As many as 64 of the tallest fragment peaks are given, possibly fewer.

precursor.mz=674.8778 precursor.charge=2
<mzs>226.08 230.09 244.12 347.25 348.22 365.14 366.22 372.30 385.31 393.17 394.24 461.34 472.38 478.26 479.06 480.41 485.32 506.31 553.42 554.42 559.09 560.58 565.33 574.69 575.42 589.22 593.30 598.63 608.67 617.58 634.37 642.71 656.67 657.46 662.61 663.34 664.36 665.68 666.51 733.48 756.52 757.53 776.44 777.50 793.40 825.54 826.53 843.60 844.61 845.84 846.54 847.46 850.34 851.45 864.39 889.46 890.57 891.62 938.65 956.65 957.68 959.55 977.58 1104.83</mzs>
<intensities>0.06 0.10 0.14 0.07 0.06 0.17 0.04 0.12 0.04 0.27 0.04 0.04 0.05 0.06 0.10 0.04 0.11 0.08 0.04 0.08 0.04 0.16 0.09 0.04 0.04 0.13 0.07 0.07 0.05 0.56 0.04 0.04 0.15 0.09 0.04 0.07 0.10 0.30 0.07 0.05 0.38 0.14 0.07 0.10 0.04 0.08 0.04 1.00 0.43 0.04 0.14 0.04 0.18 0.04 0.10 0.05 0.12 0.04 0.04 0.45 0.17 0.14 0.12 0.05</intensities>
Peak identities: 244.12 y2 | 372.30 y3 | 485.32 y4 | 756.52 y7 | 843.60 y8 | 956.65 y9 | 479.06 y9++ | 560.58 y10++ | 589.22 y11++ | 617.58 y12++ | 230.09 b3 | 393.17 b4 | 506.31 b5 | 593.30 b6 | 864.39 b9 | 977.58 b10 | 825.54 y8-H2O | 938.65 y9-H2O | 733.48 b8-H2O | 959.55 b10-H2O | 365.14 a4 | 478.26 a5 | 565.33 a6 | 665.68 prec-H2O++ | 394.24 b4 13C | 757.53 y7 13C | 844.61 y8 13C | 957.68 y9 13C
Proposed sequence: DGGYISGTIIKPK
ID confidence: firm, 99%
Lower-ranked matches: none in contention
Modified residues: none
Molecular formula: C61H101N15O19
Calculated monoisotopic mass: 1347.7398 Da
Intensity explained: 71%
Neutral mass: 1347.741 Da
Residues whose order the peaks leave open: G7-I9, P12-K13

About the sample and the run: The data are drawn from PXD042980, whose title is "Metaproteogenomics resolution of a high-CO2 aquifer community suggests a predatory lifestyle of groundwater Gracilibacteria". Protease for the digest: trypsin. MS2 spectra: CID, acquired on LTQ Orbitrap Elite. MS2 resolution: low (0.5 m/z tolerance).